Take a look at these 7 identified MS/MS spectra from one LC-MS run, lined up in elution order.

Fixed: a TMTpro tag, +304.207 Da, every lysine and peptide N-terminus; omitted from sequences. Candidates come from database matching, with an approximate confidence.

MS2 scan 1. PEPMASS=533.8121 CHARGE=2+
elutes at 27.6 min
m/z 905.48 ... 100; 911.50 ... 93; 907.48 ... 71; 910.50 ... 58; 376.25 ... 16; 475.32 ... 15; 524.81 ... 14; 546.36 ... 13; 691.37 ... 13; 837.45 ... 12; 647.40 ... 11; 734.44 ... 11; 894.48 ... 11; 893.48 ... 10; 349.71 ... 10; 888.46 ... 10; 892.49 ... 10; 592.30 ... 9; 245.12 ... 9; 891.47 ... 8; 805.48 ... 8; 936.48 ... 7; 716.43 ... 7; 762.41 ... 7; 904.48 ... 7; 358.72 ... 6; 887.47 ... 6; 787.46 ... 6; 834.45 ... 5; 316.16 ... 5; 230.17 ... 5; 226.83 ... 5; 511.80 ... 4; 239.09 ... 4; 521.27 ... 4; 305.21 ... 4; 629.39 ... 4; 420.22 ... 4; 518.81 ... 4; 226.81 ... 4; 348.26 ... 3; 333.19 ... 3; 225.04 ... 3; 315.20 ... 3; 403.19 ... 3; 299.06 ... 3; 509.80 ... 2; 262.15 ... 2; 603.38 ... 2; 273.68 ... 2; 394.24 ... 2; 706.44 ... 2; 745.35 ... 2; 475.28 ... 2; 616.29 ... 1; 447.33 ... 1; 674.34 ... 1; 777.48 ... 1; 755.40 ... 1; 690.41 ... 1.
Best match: AVATSASR
Confidence in the match: 99%
Fragment ions: 245.12 = y2-NH3; 262.15 = y2; 305.21 = intact tag; 316.16 = y3-NH3; 333.19 = y3; 348.26 = a1; 376.25 = b1; 403.19 = y4-NH3; 420.22 = y4; 447.33 = a2; 475.32 = b2; 521.27 = y5; 524.81 = precursor-H2O^2; 546.36 = b3; 592.30 = y6; 629.39 = b4-H2O; 647.40 = b4; 674.34 = y7-NH3; 691.37 = y7; 706.44 = a5; 716.43 = b5-H2O; 734.44 = b5; 777.48 = a6; 787.46 = b6-H2O; 805.48 = b6

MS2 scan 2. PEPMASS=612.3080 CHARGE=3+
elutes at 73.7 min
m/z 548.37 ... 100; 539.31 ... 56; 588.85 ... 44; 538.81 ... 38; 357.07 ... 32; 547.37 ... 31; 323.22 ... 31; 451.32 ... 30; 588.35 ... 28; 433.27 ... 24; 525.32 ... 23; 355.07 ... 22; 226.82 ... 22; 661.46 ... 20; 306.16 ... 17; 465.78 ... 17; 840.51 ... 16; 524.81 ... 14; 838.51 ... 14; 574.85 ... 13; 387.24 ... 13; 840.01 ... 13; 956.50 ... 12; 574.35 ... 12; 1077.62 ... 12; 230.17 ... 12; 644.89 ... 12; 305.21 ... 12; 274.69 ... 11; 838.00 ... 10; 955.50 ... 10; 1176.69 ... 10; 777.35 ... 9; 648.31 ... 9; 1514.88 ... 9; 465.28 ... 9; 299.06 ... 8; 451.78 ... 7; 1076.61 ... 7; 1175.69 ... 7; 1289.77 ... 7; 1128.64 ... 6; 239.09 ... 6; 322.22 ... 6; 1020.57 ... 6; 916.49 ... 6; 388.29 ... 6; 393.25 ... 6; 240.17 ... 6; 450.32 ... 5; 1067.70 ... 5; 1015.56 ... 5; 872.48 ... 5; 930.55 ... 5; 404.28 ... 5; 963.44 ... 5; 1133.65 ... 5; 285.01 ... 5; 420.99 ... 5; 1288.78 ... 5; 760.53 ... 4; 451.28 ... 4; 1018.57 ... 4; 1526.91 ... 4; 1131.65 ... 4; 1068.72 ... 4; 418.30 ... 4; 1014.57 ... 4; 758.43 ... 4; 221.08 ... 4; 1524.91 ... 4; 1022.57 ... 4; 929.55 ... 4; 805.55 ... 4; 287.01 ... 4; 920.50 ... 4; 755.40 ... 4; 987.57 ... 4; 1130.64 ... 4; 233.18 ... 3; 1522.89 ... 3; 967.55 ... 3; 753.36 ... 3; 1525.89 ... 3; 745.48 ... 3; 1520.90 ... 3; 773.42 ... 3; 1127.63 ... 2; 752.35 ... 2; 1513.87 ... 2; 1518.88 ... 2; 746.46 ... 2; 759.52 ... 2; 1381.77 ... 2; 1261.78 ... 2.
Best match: QPDLNWENLDMR
Confidence in the match: 90%
Fragment ions: 305.21 = intact tag; 306.16 = y2; 433.27 = b1; 648.31 = y5; 758.43 = b4; 777.35 = y6; 872.48 = b5; 963.44 = y7

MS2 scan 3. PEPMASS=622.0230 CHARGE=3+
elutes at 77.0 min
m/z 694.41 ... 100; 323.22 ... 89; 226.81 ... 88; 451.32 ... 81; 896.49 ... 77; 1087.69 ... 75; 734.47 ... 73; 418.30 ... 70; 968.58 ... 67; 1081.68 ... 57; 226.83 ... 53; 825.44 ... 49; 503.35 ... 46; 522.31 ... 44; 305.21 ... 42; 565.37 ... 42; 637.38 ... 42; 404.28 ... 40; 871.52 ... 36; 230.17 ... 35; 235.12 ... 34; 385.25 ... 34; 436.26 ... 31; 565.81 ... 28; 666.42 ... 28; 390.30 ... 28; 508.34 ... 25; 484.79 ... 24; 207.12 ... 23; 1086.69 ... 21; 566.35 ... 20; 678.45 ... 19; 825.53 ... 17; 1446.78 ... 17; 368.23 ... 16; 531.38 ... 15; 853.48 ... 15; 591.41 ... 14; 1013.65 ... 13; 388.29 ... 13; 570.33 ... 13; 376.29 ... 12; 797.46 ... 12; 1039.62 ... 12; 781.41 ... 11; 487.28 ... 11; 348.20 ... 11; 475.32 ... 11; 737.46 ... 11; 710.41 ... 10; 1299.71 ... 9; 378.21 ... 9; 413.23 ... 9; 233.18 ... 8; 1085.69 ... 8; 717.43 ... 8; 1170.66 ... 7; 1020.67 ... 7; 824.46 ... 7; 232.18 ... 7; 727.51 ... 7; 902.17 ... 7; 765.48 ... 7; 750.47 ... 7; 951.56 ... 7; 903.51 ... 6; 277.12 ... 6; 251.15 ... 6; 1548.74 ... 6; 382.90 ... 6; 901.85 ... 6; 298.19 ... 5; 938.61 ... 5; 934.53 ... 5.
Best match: LFEMAPHLVHPLR
Confidence in the match: 99%
Fragment ions: 207.12 = PH-CO internal; 235.12 = PH internal; 251.15 = HL internal; 277.12 = FE internal; 305.21 = intact tag; 348.20 = PHL internal; 368.23 = y3-NH3; 385.25 = y3; 390.30 = a1; 418.30 = b1; 436.26 = y7^2; 484.79 = y8^2; 487.28 = HLVH internal; 522.31 = y4; 565.37 = b2; 565.81 = b7^2; 666.42 = a3; 694.41 = b3; 717.43 = y6-NH3; 734.47 = y6; 797.46 = a4; 825.44 = b4; 871.52 = y7; 896.49 = b5; 951.56 = y8-NH3; 968.58 = y8; 1039.62 = y9; 1170.66 = y10; 1299.71 = y11; 1446.78 = y12

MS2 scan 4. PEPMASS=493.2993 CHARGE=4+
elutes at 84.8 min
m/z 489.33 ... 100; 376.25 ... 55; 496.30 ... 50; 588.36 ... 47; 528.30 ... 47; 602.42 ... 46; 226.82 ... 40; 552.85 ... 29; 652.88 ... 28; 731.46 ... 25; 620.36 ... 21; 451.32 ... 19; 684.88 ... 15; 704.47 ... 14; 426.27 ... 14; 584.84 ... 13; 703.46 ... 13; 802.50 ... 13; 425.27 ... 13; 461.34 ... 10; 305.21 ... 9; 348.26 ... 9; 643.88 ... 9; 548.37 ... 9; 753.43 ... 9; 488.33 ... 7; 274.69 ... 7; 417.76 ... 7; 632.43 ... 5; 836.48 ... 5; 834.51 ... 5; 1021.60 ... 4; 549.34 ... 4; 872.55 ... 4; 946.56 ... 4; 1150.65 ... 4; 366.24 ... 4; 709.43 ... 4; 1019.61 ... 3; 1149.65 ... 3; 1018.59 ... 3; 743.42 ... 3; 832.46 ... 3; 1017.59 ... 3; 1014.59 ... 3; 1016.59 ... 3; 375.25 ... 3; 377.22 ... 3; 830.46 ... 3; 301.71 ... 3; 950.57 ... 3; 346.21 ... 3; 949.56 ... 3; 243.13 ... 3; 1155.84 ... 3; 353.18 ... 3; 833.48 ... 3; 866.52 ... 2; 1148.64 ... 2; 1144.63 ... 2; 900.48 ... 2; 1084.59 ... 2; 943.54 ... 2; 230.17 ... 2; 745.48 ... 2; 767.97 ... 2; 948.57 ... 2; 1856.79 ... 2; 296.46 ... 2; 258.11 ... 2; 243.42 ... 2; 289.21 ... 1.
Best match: ALLEALGM(ox)PFRK
Confidence in the match: 99%
Fragment ions: 243.13 = LE internal; 305.21 = intact tag; 348.26 = a1; 376.25 = b1; 417.76 = y4-NH3^2; 426.27 = y4^2; 451.32 = y1; 461.34 = a2; 489.33 = b2; 496.30 = y6-CH4SO^2; 528.30 = y6^2; 552.85 = y7-CH4SO^2; 584.84 = y7^2; 588.36 = y8-CH4SO^2; 602.42 = b3; 620.36 = y8^2; 652.88 = y9-CH4SO^2; 684.88 = y9^2; 703.46 = a4; 731.46 = b4; 802.50 = b5; 834.51 = y4-NH3

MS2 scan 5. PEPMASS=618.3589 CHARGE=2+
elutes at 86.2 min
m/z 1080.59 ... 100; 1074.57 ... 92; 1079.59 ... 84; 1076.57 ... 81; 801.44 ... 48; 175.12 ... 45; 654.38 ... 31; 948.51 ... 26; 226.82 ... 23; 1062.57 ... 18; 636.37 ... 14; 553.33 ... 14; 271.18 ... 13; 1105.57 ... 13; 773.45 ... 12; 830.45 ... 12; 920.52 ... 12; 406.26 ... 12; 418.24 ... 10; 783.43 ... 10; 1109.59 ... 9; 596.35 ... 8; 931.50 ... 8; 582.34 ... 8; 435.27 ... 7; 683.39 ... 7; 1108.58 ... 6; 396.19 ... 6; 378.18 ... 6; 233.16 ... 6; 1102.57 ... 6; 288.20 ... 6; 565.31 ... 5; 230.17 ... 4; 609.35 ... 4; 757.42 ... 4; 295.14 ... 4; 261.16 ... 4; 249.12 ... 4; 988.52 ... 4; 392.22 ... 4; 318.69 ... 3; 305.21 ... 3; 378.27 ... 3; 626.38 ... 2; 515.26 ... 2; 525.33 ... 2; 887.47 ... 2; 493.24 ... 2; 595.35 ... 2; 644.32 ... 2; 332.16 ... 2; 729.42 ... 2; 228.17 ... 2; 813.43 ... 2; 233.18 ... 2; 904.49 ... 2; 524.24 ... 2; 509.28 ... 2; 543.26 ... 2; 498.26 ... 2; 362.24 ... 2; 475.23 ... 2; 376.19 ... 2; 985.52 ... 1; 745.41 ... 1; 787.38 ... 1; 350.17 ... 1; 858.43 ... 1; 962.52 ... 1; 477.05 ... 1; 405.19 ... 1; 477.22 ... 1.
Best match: TFTFFLR
Confidence in the match: 99%
Fragment ions: 175.12 = y1; 271.18 = y2-NH3; 288.20 = y2; 305.21 = intact tag; 378.18 = FTF-H2O internal; 378.27 = a1; 396.19 = FTF internal; 406.26 = b1; 418.24 = y3-NH3; 435.27 = y3; 509.28 = TFFL internal; 525.33 = a2; 543.26 = FTFF internal; 553.33 = b2; 565.31 = y4-NH3; 582.34 = y4; 609.35 = precursor-H2O^2; 626.38 = a3; 636.37 = b3-H2O; 654.38 = b3; 683.39 = y5; 773.45 = a4; 783.43 = b4-H2O; 801.44 = b4; 813.43 = y6-NH3; 830.45 = y6; 920.52 = a5; 948.51 = b5

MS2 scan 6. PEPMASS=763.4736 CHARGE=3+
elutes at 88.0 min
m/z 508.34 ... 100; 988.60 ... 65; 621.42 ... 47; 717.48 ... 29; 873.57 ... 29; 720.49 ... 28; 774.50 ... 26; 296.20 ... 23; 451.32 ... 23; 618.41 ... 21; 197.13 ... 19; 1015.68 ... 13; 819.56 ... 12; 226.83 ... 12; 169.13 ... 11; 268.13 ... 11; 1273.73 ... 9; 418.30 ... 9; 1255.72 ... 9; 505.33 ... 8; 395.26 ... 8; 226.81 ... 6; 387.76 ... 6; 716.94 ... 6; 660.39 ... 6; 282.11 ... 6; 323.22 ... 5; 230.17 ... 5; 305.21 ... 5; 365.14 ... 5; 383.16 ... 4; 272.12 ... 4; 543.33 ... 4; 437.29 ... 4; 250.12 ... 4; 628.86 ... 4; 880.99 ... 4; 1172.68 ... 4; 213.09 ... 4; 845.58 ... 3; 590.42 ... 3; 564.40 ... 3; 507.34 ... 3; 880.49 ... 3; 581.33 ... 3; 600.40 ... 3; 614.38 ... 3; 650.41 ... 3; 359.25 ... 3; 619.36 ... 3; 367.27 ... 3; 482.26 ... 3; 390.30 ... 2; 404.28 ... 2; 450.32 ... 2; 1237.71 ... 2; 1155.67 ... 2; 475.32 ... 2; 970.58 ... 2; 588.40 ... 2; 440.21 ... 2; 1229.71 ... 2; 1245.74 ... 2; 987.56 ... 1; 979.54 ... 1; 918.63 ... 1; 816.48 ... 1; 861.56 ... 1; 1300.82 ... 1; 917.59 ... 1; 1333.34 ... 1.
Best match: LSLVGVDPSTPVVVLGK
Confidence in the match: 99%
Fragment ions: 169.13 = PV-CO internal; 197.13 = PV internal; 213.09 = DP internal; 272.12 = GVD internal; 296.20 = PVV internal; 305.21 = intact tag; 390.30 = a1; 395.26 = PVVV internal; 418.30 = b1; 451.32 = y1; 482.26 = PSTPV internal; 505.33 = b2; 508.34 = y2; 581.33 = PSTPVV internal; 590.42 = a3; 600.40 = b3-H2O; 618.41 = b3; 621.42 = y3; 717.48 = b4; 720.49 = y4; 774.50 = b5; 819.56 = y5; 845.58 = a6; 873.57 = b6; 918.63 = y6; 970.58 = b7-H2O; 988.60 = b7; 1015.68 = y7; 1172.68 = b9; 1245.74 = a10; 1255.72 = b10-H2O; 1273.73 = b10; 1300.82 = y10

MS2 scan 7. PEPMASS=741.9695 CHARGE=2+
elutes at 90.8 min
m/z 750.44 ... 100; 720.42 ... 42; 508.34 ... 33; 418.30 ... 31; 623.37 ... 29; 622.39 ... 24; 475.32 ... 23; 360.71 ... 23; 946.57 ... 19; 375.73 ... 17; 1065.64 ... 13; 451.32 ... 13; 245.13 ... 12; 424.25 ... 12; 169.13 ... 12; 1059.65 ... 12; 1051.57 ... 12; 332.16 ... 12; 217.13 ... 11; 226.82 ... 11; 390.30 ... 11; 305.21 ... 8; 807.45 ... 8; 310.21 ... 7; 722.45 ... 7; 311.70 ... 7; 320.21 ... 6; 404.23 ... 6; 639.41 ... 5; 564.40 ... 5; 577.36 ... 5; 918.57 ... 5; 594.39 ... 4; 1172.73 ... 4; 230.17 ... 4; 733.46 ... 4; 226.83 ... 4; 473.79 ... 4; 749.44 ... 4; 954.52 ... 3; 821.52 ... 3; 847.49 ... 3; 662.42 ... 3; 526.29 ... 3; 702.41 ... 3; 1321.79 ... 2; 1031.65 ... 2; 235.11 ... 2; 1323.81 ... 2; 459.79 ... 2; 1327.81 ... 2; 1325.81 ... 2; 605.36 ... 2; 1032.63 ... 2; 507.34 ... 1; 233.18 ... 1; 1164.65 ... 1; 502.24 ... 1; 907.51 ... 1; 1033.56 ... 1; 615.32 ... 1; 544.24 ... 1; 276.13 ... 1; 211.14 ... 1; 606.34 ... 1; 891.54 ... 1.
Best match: LPFAWLK
Confidence in the match: 90%
Fragment ions: 305.21 = intact tag; 390.30 = a1; 418.30 = b1; 451.32 = y1; 564.40 = y2; 662.42 = b3; 733.46 = b4; 821.52 = y4; 1032.63 = b6; 1065.64 = y6
Probably mixed in: LGFQPVLLPFSPNGK, charge 3, m/z 741.44; its peaks: 475.32 = b2; 508.34 = y2; 622.39 = b3; 750.44 = b4; 847.49 = b5; 946.57 = b6; 1059.65 = b7; 1172.73 = b8

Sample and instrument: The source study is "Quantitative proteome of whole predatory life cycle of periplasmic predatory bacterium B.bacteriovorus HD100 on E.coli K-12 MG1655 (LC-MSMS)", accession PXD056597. The sample originates from Bdellovibrio bacteriovorus HD100. The sample: strain: HD100 and K-12 MG1655; material: cell pellet; genotype: wild type; medium: Ca/HEPES buffer. The protease here was trypsin. Spectra from Orbitrap Fusion Lumos.